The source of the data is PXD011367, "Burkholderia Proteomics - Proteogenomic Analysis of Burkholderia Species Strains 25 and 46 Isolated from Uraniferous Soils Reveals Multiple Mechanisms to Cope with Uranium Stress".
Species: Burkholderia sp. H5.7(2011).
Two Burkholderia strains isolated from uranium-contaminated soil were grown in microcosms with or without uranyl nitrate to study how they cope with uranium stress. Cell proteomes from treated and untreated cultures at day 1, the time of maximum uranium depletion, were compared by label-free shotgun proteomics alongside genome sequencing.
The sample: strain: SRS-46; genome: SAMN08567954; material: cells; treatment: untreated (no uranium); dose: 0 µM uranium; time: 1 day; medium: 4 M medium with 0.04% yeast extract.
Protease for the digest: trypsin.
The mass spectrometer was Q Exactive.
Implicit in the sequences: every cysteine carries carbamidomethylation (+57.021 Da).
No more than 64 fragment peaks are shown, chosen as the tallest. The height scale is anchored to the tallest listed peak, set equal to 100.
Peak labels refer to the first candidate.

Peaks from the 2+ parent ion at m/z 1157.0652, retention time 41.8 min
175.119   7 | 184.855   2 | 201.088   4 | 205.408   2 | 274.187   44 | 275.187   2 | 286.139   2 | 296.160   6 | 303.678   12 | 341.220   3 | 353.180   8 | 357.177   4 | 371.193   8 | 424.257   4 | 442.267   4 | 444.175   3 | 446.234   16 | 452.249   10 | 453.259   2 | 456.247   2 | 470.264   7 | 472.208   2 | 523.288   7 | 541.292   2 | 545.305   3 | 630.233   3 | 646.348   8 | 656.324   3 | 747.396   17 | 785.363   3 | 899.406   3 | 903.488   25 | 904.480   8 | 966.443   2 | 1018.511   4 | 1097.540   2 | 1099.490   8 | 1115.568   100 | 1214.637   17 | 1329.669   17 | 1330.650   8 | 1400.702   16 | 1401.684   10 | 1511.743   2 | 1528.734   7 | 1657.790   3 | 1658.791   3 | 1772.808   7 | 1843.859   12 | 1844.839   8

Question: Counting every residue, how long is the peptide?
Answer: Peptide length = 23 residues.

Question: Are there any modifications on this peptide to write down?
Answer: Negative.

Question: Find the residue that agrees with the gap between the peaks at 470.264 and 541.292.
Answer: For a gap of 71.028, the match is alanine (A), with residue mass 71.037.

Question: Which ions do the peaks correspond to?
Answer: y1 = 175.119, y2 = 274.187, y4 = 446.234, y5 = 545.305, y6 = 646.348, y7 = 747.396, y9 = 903.488, y10 = 1018.511, y11 = 1115.568, y12 = 1214.637, y13 = 1329.669, y14 = 1400.702, y15 = 1528.734, y16 = 1657.790, y17 = 1772.808, y18 = 1843.859, b2 = 201.088, b4 = 371.193, b5 = 470.264, b6 = 541.292, b7 = 656.324, b8 = 785.363, b11 = 1099.490, y11-18 = 1097.540, y15-17 = 1511.743, b3-18 = 296.160, b4-18 = 353.180, b5-18 = 452.249, b6-18 = 523.288, b10-18 = 966.443, a5 = 442.267, int(VAD) = 286.139, int(ALGV) = 341.220, int(ADEQ) = 444.175, y16 isotope = 1658.791

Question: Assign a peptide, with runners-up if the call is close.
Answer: EALGVADEQADVPDGVTTVGDVR
Estimated confidence: firm
Also possible: nothing close

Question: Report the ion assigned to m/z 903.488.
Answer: It is y9 at m/z 903.488: the last 9 residues (GVTTVGDVR), charge 1+.

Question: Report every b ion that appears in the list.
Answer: b2, b4, b5, b6, b7, b8 and b11.

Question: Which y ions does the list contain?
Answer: y1, y2, y4, y5, y6, y7, y9, y10, y11, y12, y13, y14, y15, y16, y17 and y18.

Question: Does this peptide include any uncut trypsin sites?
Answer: No missed sites.